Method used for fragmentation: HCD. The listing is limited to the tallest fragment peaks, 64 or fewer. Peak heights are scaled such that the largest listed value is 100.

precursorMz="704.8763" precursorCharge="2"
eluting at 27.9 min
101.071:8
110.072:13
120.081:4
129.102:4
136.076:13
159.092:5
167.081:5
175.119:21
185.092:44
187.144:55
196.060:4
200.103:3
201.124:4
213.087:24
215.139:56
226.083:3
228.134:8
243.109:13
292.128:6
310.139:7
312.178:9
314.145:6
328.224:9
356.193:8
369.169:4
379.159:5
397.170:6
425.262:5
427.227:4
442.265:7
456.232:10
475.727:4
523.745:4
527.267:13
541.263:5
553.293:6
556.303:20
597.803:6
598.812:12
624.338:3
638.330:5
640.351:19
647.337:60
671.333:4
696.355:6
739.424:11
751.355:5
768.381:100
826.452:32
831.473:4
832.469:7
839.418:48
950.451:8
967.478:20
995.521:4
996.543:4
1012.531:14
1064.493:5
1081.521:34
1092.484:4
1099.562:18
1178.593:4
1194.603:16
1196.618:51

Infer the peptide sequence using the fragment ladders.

Precursor at m/z 704.8763 and 2+, hence neutral mass 1407.738 Da.

Stepping through the y ions from the C-terminus, beginning from water plus a proton (19.018):
y1 175.119: +156.101 = R
y2 312.178: +137.059 = H
y3 425.262: +113.084 = L/I
y4 556.303: +131.041 = M
y5 671.333: +115.030 = D
y6 768.381: +97.048 = P
y7 839.418: +71.037 = A
y8 967.478: +128.060 = Q
y9 1081.521: +114.043 = N
y10 1194.603: +113.082 = L/I
Mass difference, last y ion to MH+: 214.14 = a gap (could be L/I + T, in either order)

Beginning at a proton (1.007), read the b ions from the N-terminus:
b2 215.139: +214.132 = a gap (could be L/I + T, in either order)
b3 328.224: +113.085 = L/I
b4 442.265: +114.041 = N

The steps fix <gap 214.132>LNQAPDMLHR, where a mass stands for residues that they leave open. Leu and Ile weigh the same, so both are written L.

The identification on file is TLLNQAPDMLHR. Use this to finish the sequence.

Gap 214.132 -> TL (214.132)
The peptide's calculated mass is 1407.729 Da.

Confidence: very likely, 90%
Labelled peaks: 175.119 y1, 312.178 y2, 425.262 y3, 556.303 y4, 671.333 y5, 768.381 y6, 839.418 y7, 967.478 y8, 1081.521 y9, 541.263 y9 2+, 1194.603 y10, 597.803 y10 2+, 215.139 b2, 328.224 b3, 442.265 b4, 751.355 y6-NH3, 950.451 y8-NH3, 475.727 y8-NH3 2+, 1064.493 y9-NH3, 553.293 b5-NH3, 624.338 b6-NH3, 187.144 a2, 696.355 precursor-NH3 2+, 185.092 internal PD-CO, 200.103 internal QA, 213.087 internal PD, 228.134 internal LN, 243.109 internal NQ, 314.145 internal NQA, 356.193 internal LNQ, 427.227 internal LNQA, 101.071 imm Q, 110.072 imm H